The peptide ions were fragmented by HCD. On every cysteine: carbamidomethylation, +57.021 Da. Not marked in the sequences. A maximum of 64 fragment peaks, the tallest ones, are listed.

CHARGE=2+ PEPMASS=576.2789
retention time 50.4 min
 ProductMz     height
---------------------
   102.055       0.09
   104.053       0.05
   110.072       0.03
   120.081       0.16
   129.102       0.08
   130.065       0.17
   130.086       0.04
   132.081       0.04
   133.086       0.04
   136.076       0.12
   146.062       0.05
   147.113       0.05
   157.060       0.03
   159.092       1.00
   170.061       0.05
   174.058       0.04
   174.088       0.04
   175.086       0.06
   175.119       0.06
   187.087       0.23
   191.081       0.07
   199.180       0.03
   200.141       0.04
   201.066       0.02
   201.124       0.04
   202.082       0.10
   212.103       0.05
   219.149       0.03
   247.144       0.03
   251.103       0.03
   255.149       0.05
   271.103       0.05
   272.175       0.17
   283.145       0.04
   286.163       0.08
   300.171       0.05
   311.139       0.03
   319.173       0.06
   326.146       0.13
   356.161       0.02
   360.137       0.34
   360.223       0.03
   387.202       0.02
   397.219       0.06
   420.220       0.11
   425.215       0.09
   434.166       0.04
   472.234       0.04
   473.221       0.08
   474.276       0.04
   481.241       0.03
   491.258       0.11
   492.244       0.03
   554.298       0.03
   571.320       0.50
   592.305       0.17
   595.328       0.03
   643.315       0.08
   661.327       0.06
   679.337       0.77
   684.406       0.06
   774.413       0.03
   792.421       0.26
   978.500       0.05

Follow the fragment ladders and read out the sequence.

Taking the precursor at m/z 576.2789 with its charge of 2+, we get a neutral mass of 1150.543 Da.

y ions: C-terminus first, starting mass water plus a proton (19.018):
y1 175.119: +156.101 = R
y3 319.173: +144.054 = a gap that could be G + S
y4 420.220: +101.047 = T
y5 491.258: +71.038 = A
y6 592.305: +101.047 = T
y7 679.337: +87.032 = S
y8 792.421: +113.084 = L/I
y9 978.500: +186.079 = W
Going from the last y ion to the whole peptide (MH+): 173.05 = M with the terminal +42.01

The b series is read from the N-terminus and starts from a proton (1.007):
b1 174.058: +173.051 = M with the terminal +42.01
b2 360.137: +186.079 = W
b3 473.221: +113.084 = L/I

What the steps support is [Acetyl]-MWLSTAT<gap 144.054>R; they leave the rest open. I and L are not distinguished.

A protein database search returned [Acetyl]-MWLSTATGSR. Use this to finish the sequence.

144.054 Da is GS, whose residues add up to 144.053.
Whole peptide: calculated 1150.544 Da, measured 1150.543.

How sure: confident
Fragment assignments: 104.05: immonium M, 146.06: a1, 159.09: immonium W, 174.06: b1, 175.12: y1, 201.12: internal LS, 272.18: internal WL-CO, 300.17: internal WL, 319.17: y3, 360.14: b2, 387.20: internal WLS, 420.22: y4, 473.22: b3, 481.24: y9-NH3²⁺, 491.26: y5, 592.31: y6, 661.33: y7-H2O, 679.34: y7, 774.41: y8-H2O, 792.42: y8, 978.50: y9